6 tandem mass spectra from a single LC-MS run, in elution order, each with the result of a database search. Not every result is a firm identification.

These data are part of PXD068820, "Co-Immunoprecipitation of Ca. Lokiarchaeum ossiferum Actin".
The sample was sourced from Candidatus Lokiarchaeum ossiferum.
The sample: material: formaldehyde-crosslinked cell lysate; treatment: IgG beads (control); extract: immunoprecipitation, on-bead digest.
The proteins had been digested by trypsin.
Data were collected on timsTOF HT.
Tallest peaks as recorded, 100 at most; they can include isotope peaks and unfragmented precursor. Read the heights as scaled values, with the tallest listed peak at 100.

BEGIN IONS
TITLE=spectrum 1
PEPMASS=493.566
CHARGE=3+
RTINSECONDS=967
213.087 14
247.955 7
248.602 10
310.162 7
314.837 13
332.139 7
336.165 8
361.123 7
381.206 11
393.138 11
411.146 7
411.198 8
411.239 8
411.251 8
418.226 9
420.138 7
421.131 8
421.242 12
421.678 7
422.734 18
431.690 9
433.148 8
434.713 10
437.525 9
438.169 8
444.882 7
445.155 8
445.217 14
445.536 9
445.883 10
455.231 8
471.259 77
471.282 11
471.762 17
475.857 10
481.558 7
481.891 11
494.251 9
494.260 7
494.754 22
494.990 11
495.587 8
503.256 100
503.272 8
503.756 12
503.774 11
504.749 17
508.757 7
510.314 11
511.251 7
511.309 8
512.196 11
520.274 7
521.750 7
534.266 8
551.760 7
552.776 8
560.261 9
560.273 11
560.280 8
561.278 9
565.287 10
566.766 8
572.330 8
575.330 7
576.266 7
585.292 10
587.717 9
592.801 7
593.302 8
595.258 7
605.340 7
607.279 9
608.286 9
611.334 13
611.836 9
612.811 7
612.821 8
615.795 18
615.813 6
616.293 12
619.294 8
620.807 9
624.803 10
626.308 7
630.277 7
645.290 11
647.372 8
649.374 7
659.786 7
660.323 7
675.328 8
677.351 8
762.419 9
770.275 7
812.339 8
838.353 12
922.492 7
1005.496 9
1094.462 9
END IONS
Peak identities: 411.251 [y3 +HVR], 510.314 [y4 +V], 647.372 [y5 +H], 381.206 [y6++ +N], 1005.496 [y8 +PM(ox)], 503.256 [y8++], 560.280 [y9++ +N], 624.803 [y10++ +E], 675.328 [y11++ +T], 471.259 [y8-CH4SO++], 551.760 [y9-NH3++], 592.801 [y10-CH4SO++], 615.795 [y10-H2O++], 213.087 [b2-H2O], 332.139 [a3], 471.762 [y8-CH4SO++ 13C], 503.756 [y8++ 13C], 593.302 [y10-CH4SO++ 13C], 616.293 [y10-H2O++ 13C]
Best match: ETENPM(ox)NHVHVR (prob. 99%)
Monoisotopic mass: 1477.6732 Da | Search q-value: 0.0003 | Source protein: PhzF family phenazine biosynthesis protein (NEF87_003860, A0ABY6HVL9)

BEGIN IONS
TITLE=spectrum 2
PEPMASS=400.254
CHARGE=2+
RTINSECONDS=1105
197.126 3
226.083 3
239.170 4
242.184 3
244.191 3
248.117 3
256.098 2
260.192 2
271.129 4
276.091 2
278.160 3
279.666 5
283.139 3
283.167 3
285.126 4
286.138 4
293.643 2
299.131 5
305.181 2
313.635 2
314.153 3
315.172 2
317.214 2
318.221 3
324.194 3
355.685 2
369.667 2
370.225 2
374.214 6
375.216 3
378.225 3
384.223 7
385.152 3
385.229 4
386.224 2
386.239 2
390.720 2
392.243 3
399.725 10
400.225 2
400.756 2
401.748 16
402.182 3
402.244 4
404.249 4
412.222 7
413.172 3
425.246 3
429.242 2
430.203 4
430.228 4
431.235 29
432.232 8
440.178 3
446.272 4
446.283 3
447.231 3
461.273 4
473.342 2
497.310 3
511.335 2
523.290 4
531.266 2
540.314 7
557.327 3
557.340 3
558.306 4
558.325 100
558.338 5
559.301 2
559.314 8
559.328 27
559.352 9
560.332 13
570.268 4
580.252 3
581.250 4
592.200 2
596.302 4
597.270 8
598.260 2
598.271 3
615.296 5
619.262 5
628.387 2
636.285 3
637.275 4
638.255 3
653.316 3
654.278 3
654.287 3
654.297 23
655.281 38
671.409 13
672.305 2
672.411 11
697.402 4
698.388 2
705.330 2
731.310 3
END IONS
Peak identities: 461.273 [y4], 558.325 [y5 +P], 279.666 [y5++], 671.409 [y6 +I], 242.184 [b2 +KI], 540.314 [b5 +PNS], 523.290 [b5-NH3], 412.222 [int(IPNS)], 672.411 [y6 13C]
Best match: KIPNSIK (prob. 50%)

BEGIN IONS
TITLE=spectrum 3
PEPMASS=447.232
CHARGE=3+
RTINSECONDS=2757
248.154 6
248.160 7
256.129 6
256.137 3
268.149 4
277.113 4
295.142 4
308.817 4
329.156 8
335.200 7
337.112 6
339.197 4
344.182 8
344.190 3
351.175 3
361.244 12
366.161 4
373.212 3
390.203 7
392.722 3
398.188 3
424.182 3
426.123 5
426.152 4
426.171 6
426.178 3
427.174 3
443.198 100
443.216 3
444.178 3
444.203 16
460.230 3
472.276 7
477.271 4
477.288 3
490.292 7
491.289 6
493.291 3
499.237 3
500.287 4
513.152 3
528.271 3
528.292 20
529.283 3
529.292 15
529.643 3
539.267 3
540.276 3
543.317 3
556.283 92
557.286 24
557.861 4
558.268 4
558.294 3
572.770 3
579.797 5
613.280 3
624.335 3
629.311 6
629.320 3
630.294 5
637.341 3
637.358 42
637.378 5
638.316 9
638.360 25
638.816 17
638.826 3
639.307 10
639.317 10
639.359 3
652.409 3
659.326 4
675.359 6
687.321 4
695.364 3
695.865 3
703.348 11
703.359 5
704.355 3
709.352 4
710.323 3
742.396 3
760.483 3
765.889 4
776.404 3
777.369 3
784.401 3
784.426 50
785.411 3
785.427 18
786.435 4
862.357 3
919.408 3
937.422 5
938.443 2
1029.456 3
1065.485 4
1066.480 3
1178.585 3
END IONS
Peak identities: 248.160 [y2 +TK], 361.244 [y3 +I], 490.292 [y4 +E], 637.358 [y5 +F], 784.426 [y6 +F], 392.722 [y6++], 329.156 [b3 +RGD], 443.198 [b4 +N], 556.283 [b5 +I], 703.348 [b6 +F], 472.276 [y4-H2O], 426.171 [b4-NH3], 539.267 [b5-NH3], 528.292 [a5], 675.359 [a6], 295.142 [int(FF)], 344.182 [int(EIT)], 390.203 [int(FEI)], 427.174 [b4-NH3 13C], 444.203 [b4 13C], 557.286 [b5 13C], 558.294 [b5 13C2], 638.360 [y5 13C], 704.355 [b6 13C], 785.427 [y6 13C], 786.435 [y6 13C2]
Best match: RGDNIFFEITK (prob. 90%)
Monoisotopic mass: 1338.6932 Da | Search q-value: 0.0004 | Source protein: Imidazolonepropionase (NEF87_001146, A0ABY6HMX3)

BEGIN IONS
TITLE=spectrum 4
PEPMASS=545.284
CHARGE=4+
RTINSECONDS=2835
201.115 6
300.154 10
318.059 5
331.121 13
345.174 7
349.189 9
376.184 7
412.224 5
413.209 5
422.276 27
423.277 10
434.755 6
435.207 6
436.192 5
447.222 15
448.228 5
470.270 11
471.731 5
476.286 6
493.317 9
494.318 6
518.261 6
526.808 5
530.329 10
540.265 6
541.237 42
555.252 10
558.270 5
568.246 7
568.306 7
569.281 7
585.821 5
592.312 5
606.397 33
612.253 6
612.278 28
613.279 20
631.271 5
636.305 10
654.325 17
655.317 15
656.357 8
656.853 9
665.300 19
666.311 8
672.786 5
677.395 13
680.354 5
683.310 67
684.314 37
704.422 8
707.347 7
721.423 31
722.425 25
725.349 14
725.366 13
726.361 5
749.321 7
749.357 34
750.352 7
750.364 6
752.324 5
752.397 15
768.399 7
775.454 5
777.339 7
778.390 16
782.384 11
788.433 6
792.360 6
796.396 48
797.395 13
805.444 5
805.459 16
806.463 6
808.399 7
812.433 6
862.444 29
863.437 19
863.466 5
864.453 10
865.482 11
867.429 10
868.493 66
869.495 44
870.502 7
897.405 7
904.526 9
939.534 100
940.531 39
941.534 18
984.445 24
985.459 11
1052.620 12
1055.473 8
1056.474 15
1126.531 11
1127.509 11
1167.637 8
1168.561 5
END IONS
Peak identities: 422.276 [y3 +FKK], 493.317 [y4 +A], 606.397 [y5 +L], 721.423 [y6 +D], 868.493 [y7 +F], 434.755 [y7++], 939.534 [y8 +A], 470.270 [y8++], 1052.620 [y9 +I], 526.808 [y9++], 1167.637 [y10 +D], 656.357 [y12++ +GS], 812.433 [y16++], 555.252 [b6], 612.278 [b7 +G], 683.310 [b8 +A], 796.396 [b9 +L], 867.429 [b10 +A], 1126.531 [b13 +GSD], 476.286 [y4-NH3], 436.192 [b5-H2O], 665.300 [b8-H2O], 778.390 [b9-H2O], 655.317 [a8], 768.399 [a9], 300.154 [int(DIA)], 376.184 [int(FDL)], 447.222 [int(DIAF)], 423.277 [y3 13C], 448.228 [int(DIAF) 13C], 494.318 [y4 13C], 613.279 [b7 13C], 656.853 [y12++ 13C], 684.314 [b8 13C], 722.425 [y6 13C], 797.395 [b9 13C], 869.495 [y7 13C], 870.502 [y7 13C2], 940.531 [y8 13C], 941.534 [y8 13C2]
Best match: AASSHTGALAGSDIAFDLAFKK (prob. 99%)
Monoisotopic mass: 2177.1117 Da | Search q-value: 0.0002 | Source protein: Acetate--CoA ligase [ADP-forming] I (NEF87_001703, A0ABY6HPG9)

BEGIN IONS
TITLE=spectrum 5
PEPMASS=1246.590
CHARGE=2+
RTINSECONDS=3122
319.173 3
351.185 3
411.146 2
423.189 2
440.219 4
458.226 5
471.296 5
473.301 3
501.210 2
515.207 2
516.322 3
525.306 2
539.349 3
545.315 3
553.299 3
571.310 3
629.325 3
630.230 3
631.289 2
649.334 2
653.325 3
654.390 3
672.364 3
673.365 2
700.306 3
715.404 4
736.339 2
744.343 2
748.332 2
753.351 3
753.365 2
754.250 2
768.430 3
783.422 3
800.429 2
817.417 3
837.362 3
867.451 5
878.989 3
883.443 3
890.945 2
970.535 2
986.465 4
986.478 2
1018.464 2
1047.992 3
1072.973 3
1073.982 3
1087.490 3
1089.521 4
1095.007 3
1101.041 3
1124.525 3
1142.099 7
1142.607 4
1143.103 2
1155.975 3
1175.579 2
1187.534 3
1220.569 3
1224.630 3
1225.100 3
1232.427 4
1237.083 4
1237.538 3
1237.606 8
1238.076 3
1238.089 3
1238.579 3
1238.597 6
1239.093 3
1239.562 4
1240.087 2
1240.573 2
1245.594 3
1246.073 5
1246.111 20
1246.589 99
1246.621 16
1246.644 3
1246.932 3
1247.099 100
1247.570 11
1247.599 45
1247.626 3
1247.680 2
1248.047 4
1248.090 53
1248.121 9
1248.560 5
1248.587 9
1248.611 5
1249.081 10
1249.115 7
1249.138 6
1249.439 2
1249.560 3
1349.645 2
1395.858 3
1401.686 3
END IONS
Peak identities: 753.365 [y6], 458.226 [b4], 571.310 [b5 +L], 672.364 [b6 +T], 800.429 [b7 +Q], 986.478 [b9 +DA], 736.339 [y6-NH3], 440.219 [b4-H2O], 553.299 [b5-H2O], 1237.606 [p-H2O++], 1238.076 [p-NH3++], 1246.589 [p++], 673.365 [b6 13C], 1238.579 [p-NH3++ 13C]
Best match: IDQTLTQDATGTM(ox)AYLQFEAMK (prob. 90%)
Monoisotopic mass: 2491.1611 Da | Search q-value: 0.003 | Source protein: 3-isopropylmalate dehydratase large subunit (NEF87_000074, A0ABY6HMI2)

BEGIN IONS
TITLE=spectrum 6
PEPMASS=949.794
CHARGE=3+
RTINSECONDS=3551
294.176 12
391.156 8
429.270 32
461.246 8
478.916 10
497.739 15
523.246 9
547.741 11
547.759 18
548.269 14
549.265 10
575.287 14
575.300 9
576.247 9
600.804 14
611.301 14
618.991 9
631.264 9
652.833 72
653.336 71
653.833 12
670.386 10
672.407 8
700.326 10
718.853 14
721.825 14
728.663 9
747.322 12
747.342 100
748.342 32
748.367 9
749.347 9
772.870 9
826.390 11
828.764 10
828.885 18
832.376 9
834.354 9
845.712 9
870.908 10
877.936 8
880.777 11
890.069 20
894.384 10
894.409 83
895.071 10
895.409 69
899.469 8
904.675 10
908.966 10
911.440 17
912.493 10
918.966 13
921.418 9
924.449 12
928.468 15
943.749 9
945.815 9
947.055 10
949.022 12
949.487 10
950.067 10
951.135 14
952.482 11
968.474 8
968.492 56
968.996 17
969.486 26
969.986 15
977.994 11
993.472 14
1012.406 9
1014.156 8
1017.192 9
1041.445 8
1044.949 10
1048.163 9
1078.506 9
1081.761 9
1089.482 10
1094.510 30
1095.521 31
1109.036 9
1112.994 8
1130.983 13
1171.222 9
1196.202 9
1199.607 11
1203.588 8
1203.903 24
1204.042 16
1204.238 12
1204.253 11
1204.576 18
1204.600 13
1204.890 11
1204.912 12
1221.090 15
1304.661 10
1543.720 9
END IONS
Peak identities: 575.287 [y5], 747.342 [y7 +GD], 894.409 [y8 +F], 993.472 [y9 +V], 1094.510 [y10 +T], 547.759 [y10++], 1304.661 [y12 +PI], 652.833 [y12++], 1089.482 [y19++], 670.386 [b6], 912.493 [b8 +NQ], 1543.720 [b13], 653.336 [y12++ 13C], 653.833 [y12++ 13C2], 748.342 [y7 13C], 749.347 [y7 13C2], 895.409 [y8 13C], 1095.521 [y10 13C]
Best match: VVPNFINQC(cam)LNDEPITVFGDGNQTR (prob. 90%)
Monoisotopic mass: 2846.3657 Da | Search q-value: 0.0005 | Source protein: GDP-L-fucose synthase (NEF87_003990, A0ABY6HWA6)